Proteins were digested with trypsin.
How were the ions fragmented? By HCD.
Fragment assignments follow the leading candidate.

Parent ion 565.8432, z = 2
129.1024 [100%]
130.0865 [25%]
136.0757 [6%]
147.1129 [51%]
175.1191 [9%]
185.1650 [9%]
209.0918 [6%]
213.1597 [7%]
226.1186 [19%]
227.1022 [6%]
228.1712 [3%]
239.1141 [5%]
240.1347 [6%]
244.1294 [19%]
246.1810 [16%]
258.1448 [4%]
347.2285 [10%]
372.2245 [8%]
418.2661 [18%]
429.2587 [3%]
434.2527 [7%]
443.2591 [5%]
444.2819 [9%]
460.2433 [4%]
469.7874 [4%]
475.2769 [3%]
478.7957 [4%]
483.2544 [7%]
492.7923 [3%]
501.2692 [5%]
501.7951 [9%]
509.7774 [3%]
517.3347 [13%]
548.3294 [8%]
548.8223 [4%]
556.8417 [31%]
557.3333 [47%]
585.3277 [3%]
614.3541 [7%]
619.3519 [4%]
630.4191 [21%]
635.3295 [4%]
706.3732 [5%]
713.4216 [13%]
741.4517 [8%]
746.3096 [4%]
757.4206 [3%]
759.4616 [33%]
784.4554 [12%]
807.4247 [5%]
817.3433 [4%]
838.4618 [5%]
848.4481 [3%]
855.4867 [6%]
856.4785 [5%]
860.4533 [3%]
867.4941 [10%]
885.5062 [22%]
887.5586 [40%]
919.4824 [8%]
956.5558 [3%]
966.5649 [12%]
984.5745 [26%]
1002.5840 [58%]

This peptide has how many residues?
It has 10 residues.

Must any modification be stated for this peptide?
No reportable modification.

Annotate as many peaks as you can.
129.1024: y1-H2O, 130.0865: y1-NH3, 147.1129: y1, 185.1650: int(LV-CO), 213.1597: int(LV), 226.1186: b2-H2O, 227.1022: b2-NH3, 228.1712: y2-H2O, 240.1347: int(KE-H2O), 244.1294: b2, 246.1810: y2, 258.1448: int(KE), 347.2285: y3, 372.2245: b3, 418.2661: y4, 434.2527: b8-H2O 2+, 443.2591: b8 2+, 444.2819: y8 2+, 483.2544: b4-H2O, 492.7923: b9 2+, 501.2692: b4, 501.7951: y9 2+, 517.3347: y5, 556.8417: precursor-H2O 2+, 557.3333: precursor-NH3 2+, 614.3541: b5, 630.4191: y6, 713.4216: b6, 741.4517: y7-H2O, 759.4616: y7, 784.4554: b7, 867.4941: b8-H2O, 885.5062: b8, 887.5586: y8, 966.5649: b9-H2O, 984.5745: b9, 1002.5840: y9

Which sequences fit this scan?
KDKELVATVK (0.99)